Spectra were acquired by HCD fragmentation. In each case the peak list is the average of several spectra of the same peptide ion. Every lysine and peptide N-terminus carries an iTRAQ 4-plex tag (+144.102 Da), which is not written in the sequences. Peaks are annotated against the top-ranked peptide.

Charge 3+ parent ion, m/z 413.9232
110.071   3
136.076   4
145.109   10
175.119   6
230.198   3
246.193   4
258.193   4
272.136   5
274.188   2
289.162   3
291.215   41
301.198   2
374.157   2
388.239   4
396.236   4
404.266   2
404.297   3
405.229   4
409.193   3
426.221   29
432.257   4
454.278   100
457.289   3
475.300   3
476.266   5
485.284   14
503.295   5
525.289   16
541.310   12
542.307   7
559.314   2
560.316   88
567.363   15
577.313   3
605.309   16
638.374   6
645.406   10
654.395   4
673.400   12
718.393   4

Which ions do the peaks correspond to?
y_1 +K	291.215
y_2 +Y	454.278
y_3 +I	567.363
b_1 +L	258.193
b_3 +SS	432.257
b_4 +A	503.295
b_5 +G	560.316
b_6 +L	673.400
y_1-NH3	274.188
b_4-H2O	485.284
b_5-H2O	542.307
a_1	230.198
a_3	404.266
a_4	475.300
a_6	645.406
Imm-Y	136.076
tag ion	145.109

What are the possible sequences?
LSSAGLIYK (prob. 0.99)

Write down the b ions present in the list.
b1, b3, b4, b5 and b6.

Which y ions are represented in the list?
y1, y2 and y3.